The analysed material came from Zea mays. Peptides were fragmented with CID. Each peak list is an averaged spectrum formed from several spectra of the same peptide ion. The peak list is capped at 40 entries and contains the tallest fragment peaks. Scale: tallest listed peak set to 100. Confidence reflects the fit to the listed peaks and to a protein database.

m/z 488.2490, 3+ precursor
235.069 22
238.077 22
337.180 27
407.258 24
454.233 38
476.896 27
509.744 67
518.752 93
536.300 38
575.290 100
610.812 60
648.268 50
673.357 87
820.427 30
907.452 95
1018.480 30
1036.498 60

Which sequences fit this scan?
{"NQALESFHEFLK": 0.99}

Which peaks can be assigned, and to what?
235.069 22 unassigned
238.077 22 unassigned
337.180 27 y5++
407.258 24 y3
454.233 38 y7++
476.896 27 unassigned
509.744 67 y8-H2O++
518.752 93 y8++
536.300 38 y4
575.290 100 y9++
610.812 60 y10++
648.268 50 unassigned
673.357 87 y5
820.427 30 y6
907.452 95 y7
1018.480 30 y8-H2O
1036.498 60 y8

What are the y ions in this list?
y3, y4, y5, y6, y7, y8, y9 and y10.

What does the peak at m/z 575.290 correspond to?
Assignment for m/z 575.290: y9++, i.e. the last 9 residues (LESFHEFLK), charge 2+.